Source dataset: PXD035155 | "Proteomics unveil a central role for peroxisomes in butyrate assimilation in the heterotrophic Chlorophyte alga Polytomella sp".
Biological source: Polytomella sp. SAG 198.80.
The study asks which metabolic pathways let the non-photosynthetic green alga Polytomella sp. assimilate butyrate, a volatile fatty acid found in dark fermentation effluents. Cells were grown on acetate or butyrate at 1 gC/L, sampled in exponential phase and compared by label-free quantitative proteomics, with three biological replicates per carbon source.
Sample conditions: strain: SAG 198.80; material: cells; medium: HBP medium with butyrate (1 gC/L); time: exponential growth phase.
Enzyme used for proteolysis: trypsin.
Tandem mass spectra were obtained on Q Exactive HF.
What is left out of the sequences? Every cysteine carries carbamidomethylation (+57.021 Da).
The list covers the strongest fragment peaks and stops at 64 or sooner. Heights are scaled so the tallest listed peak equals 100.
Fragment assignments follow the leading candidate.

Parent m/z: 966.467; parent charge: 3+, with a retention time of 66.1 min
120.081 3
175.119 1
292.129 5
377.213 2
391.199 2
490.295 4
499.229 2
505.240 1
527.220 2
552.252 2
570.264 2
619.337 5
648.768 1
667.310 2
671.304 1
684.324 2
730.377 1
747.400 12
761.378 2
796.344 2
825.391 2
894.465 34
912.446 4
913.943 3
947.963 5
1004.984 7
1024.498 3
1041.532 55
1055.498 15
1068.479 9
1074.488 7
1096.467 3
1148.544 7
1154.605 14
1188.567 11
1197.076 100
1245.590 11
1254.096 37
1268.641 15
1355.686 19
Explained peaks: none made
Likeliest peptide: no confident match